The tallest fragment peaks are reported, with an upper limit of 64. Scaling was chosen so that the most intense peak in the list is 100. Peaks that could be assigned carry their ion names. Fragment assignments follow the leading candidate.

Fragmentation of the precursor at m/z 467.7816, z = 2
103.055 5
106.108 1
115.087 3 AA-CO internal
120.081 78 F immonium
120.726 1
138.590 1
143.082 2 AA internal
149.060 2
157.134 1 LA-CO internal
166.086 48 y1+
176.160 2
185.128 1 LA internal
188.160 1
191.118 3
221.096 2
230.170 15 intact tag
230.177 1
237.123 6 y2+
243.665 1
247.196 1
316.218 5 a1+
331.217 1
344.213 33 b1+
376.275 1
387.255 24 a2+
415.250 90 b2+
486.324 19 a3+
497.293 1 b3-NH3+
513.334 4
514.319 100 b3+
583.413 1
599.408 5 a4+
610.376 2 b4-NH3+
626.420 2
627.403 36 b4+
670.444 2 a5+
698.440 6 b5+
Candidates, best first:
* [TMT6plex]-NAVLAAF (prob. 0.98)
Molecular formula: C41[13C]4H72N9[15N]O11
Error: -0.0 ppm
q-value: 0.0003
Order taken from the database: none

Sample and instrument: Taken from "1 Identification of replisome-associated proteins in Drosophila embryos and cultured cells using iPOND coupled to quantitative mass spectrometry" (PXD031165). In terms of species, the sample is from Drosophila melanogaster. The proteins underwent trypsin digestion. The experiment used HCD for fragmentation.